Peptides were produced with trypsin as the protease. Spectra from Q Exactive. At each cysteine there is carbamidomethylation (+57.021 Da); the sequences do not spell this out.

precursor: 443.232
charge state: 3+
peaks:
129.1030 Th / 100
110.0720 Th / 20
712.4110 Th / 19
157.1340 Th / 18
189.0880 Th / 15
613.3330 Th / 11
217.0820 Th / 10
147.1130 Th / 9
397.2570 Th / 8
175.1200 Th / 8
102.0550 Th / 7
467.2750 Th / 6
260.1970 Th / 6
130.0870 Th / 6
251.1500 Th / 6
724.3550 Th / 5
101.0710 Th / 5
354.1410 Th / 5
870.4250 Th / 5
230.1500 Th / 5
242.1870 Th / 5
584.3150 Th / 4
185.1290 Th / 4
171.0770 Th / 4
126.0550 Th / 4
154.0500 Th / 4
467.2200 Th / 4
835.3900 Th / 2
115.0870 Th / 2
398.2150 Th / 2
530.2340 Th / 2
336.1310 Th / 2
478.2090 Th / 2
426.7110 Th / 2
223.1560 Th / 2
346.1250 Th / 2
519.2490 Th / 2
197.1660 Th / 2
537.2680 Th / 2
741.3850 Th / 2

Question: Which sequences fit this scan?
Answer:
  LKSEEQSEHLK (confidence 99%)

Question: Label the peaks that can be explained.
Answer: imm Q (101.07), imm E (102.06), imm H (110.07), y1-H2O+ (129.10), y1-NH3+ (130.09), y1+ (147.11), b2+ (242.19), y2+ (260.20), internal SEH-H2O (336.13), internal SEE (346.13), internal SEH (354.14), y3+ (397.26), y7-H2O++ (426.71), y5+ (613.33), y6-NH3+ (724.36), y6+ (741.39), y7+ (870.43)

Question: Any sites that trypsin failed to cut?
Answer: Total missed: 1 (after K2).

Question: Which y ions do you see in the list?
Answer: y1, y2, y3, y5, y6 and y7.

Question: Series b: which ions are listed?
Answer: b2.